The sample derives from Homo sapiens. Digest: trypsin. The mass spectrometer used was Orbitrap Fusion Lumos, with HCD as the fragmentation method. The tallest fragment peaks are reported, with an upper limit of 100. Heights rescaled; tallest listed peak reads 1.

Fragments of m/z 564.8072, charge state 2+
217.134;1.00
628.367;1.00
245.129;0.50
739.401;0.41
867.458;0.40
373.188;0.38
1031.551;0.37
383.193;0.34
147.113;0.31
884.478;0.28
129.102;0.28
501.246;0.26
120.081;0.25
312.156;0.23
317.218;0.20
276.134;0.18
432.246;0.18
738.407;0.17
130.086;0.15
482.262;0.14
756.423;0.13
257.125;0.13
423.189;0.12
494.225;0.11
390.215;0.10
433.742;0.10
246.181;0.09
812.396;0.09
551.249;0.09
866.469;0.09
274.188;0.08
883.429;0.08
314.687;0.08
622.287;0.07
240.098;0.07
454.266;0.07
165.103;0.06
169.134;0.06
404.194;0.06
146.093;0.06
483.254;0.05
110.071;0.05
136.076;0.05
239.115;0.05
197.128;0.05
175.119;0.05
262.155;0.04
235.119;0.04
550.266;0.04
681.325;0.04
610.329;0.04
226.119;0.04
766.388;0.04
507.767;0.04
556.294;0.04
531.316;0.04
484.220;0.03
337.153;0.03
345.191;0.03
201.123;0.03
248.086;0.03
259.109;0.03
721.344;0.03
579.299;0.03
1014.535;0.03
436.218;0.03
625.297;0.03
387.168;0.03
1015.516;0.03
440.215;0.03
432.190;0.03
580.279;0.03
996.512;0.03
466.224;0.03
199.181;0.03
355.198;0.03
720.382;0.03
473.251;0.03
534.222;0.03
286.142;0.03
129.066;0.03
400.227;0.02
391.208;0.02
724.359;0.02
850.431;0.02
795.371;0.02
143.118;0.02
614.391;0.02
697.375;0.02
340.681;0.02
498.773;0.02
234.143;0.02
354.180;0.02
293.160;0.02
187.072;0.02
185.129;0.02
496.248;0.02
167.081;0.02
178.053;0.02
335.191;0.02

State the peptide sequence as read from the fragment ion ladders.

From precursor m/z 564.8072 and charge 2+, the neutral mass comes to 1127.600 Da.

y ladder, read from the C-terminal end, beginning with water plus a proton (19.018):
y1 147.113: +128.095 = K
y2 246.181: +99.068 = V
y3 317.218: +71.037 = A
y4 432.246: +115.028 = D
y5 531.316: +99.070 = V
y6 628.367: +97.051 = P
y7 756.423: +128.056 = Q
y8 884.478: +128.055 = Q
y9 1031.551: +147.073 = F
From the last y ion to the whole peptide (MH+): 97.06 = P

b ions, from the N-terminus, starting at a proton (1.007):
b2 245.129: +244.122 = a gap, perhaps F + P, or L/I + M
b3 373.188: +128.059 = Q
b4 501.246: +128.058 = Q
b? 812.396: +311.150 = a gap, not read here
b? 883.429: +71.033 = A
Final b -> MH+ less water: 227.17 = a gap, perhaps K + V

The peptide comes out as PFQQPVDAVK, calculated mass 1127.598 Da.

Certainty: almost certain
Matched peaks:
- 120.08: immonium F
- 129.10: y1-H2O
- 130.09: y1-NH3
- 147.11: y1
- 169.13: internal-PV-CO
- 187.07: internal-DA
- 197.13: internal-PV
- 217.13: a2
- 226.12: internal-QP
- 245.13: b2
- 246.18: y2
- 257.13: internal-QQ
- 276.13: internal-FQ
- 286.14: internal-VDA
- 312.16: internal-PVD
- 314.69: y6++
- 317.22: y3
- 345.19: a3
- 354.18: internal-QQP
- 373.19: b3
- 383.19: internal-PVDA
- 404.19: internal-FQQ
- 432.25: y4
- 433.74: y8-H2O++
- 440.22: internal-QPVD
- 473.25: a4
- 482.26: internal-PVDAV
- 484.22: b4-NH3
- 501.25: b4
- 507.77: y9-NH3++
- 531.32: y5
- 556.29: precursor-NH3++
- 628.37: y6
- 739.40: y7-NH3
- 756.42: y7
- 795.37: b7-NH3
- 812.40: b7
- 866.47: y8-H2O
- 867.46: y8-NH3
- 883.43: b8
- 884.48: y8
- 1014.54: y9-NH3
- 1031.55: y9